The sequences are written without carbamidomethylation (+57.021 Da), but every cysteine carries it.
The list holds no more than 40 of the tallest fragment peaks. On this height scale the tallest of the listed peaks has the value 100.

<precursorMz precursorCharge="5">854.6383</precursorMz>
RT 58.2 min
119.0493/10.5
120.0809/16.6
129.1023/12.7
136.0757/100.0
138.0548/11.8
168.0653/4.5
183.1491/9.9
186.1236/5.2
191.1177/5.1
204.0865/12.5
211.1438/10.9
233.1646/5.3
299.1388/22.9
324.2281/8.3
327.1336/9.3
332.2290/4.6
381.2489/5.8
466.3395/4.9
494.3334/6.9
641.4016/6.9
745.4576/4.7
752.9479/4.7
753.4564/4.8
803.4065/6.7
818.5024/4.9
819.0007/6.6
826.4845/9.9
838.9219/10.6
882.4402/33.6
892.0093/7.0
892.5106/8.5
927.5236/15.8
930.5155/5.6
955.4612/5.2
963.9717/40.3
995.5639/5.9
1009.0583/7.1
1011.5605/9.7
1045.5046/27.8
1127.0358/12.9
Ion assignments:
- 332.2290: y3 +GKK
- 930.5155: y8
- 803.4065: y13++
- 838.9219: y14++ +A
- 882.4402: y15++ +S
- 963.9717: y16++ +Y
- 1045.5046: y17++ +Y
- 1127.0358: y18++ +Y
- 1011.5605: b8
- 752.9479: b13++
- 826.4845: b14++ +F
- 892.0093: b15++ +M
- 927.5236: b16++ +A
- 1009.0583: b17++ +Y
- 129.1023: y1-H2O
- 955.4612: y16-NH3++
- 191.1177: a2
- 183.1491: int. LP-CO
- 186.1236: int. GK
- 211.1438: int. LP
- 299.1388: int. YY-CO
- 324.2281: int. LLP
- 327.1336: int. YY
- 381.2489: int. PILG
- 494.3334: int. PILGL
- 641.4016: int. PILGLF
- 120.0809: immonium F
- 136.0757: immonium Y
- 753.4564: b13++ 13C
- 892.5106: b15++ 13C
Best hit: AFM(+15.99)KKYLLPILGLFMAYYYYSANEEFRPEMLQGKK [high, 85%]
Formula: C203H302N44O51S3; Theoretical neutral mass: 4268.1553 Da; Error: -0.0 ppm; Explained intensity: 86%; Backbone bonds with an ion: 13 of 34; Source protein: 11-beta-hydroxysteroid dehydrogenase 1 (HSD11B1, P28845); Protein's organism: Homo sapiens; Neutral mass: 4268.155 Da; Order not fixed by the main ion series: A1-L8, P9-L13, N23-R27, P28-Q32, G33-K35

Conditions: The sample analysed here came from Homo sapiens. The enzyme used for digestion was trypsin. MS2 fragmentation method: HCD.